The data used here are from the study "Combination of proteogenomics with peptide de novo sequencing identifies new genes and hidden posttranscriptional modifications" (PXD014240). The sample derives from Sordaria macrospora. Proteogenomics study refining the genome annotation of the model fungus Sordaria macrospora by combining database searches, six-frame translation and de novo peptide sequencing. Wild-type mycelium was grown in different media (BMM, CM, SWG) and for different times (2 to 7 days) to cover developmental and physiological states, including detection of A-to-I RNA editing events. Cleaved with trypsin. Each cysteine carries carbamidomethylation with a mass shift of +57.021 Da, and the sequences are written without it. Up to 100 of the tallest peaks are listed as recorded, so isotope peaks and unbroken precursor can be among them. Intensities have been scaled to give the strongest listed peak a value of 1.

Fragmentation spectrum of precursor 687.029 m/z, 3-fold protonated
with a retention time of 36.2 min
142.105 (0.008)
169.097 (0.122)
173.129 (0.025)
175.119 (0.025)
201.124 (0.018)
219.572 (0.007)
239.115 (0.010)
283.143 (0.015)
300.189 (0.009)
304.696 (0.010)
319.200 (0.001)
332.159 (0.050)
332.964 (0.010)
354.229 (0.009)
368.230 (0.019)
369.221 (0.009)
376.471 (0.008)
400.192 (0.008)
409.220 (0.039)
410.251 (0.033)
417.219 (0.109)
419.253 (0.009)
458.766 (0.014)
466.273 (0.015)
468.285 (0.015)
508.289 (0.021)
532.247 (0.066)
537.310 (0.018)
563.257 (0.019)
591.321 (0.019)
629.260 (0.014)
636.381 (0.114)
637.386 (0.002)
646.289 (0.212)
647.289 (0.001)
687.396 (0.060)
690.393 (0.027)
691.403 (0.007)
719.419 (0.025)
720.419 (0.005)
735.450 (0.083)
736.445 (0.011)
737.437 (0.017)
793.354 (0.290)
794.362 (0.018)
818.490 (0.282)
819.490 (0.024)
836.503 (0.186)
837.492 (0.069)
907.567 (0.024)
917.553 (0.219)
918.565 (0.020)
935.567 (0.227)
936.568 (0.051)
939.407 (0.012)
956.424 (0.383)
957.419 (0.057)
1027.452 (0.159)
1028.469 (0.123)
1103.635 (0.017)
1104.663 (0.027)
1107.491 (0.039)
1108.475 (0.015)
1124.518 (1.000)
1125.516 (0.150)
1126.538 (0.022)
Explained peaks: 175.119 (y1+) | 417.219 (y3+) | 532.247 (y4+) | 646.289 (y5+) | 793.354 (y6+) | 956.424 (y7+) | 1027.452 (y8+) | 1124.518 (y9+) | 466.273 (b4+) | 537.310 (b5+) | 636.381 (b6+) | 735.450 (b7+) | 368.230 (b7++) | 836.503 (b8+) | 935.567 (b9+) | 468.285 (b9++) | 1103.635 (b11+) | 400.192 (y3-NH3+) | 629.260 (y5-NH3+) | 939.407 (y7-NH3+) | 1107.491 (y9-NH3+) | 818.490 (b8-H2O+) | 917.553 (b9-H2O+) | 907.567 (a9+) | 169.097 (int PA) | 173.129 (int VT-CO) | 201.124 (int VT) | 239.115 (int TH) | 300.189 (int VVT) | 332.159 (int PAY) | 409.220 (int VTHA) | 637.386 (b6+ 13C) | 647.289 (y5+ 13C) | 794.362 (y6+ 13C) | 819.490 (b8-H2O+ 13C) | 918.565 (b9-H2O+ 13C) | 936.568 (b9+ 13C) | 957.419 (y7+ 13C) | 1125.516 (y9+ 13C)
Best hit: KVTHAVVTVPAYFNDNQR
Confidence: secure
Chemical formula: C92H143N27O27
Theoretical neutral mass: 2058.0647 Da
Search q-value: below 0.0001
Protein match: Endoplasmic reticulum chaperone BiP (SMACR_06157, A0A8S8ZYZ2)
Location: 174-191
Species: Sordaria macrospora
Stretches of unproven order: K1-H4, N16-Q17